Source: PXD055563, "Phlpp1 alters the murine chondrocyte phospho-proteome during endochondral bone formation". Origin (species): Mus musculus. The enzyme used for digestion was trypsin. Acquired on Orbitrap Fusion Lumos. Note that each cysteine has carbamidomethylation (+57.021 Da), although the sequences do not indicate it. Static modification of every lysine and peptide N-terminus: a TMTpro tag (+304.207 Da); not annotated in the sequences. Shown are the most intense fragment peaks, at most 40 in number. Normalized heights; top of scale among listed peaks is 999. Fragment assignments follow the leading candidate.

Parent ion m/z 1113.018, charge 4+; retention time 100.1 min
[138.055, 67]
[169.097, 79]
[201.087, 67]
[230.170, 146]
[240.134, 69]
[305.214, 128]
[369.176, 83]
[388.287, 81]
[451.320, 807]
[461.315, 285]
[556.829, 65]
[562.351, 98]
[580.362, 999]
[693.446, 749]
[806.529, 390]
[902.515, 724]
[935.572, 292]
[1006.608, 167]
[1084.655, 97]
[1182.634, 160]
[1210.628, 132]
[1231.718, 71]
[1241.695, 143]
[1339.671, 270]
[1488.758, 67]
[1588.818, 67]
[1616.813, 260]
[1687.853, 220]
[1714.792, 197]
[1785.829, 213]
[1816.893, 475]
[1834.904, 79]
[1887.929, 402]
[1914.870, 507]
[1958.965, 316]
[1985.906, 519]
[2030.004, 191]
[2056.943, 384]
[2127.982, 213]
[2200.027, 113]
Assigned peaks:
- y1 +K, 451.320
- y2 +E, 580.362
- y3 +L, 693.446
- y4 +L, 806.529
- y5 +E, 935.572
- y6 +A, 1006.608
- y9 +GPA, 1231.718
- b1 +R, 461.315
- b7, 1210.628
- b8 +E, 1339.671
- b11 +SCQ, 1714.792
- b12 +A, 1785.829
- b13 +E, 1914.870
- b14 +A, 1985.906
- b15 +A, 2056.943
- b16 +A, 2127.982
- y2-H2O, 562.351
- b5-H3PO4, 902.515
- b7-H3PO4²⁺, 556.829
- b8-H3PO4, 1241.695
- b10-H3PO4, 1488.758
- b11-H3PO4, 1616.813
- b12-H3PO4, 1687.853
- b13-H3PO4, 1816.893
- b14-H3PO4, 1887.929
- b15-H3PO4, 1958.965
- b16-H3PO4, 2030.004
- a7, 1182.634
- int(PA), 169.097
- int(AE), 201.087
- int(PAA), 240.134
- int(PAAE), 369.176
- tag ion, 305.214
Call: RPQFS(+79.97)PIESCQAEAAAASNGTGDEEDDGPAAELLEK (secure)
Modifications: phosphorylation on S5
Elemental formula: C171[13C]14H293N46[15N]4O72PS
Calculated mass: 4448.0612 Da
Intensity explained: 94%
Bond coverage: 16 of 35
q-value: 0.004
Protein match: HEAT repeat-containing protein 3 (Heatr3, Q8BQM4)
Protein positions: 11-46
Protein's organism: Mus musculus
Observed mass: 4448.043 Da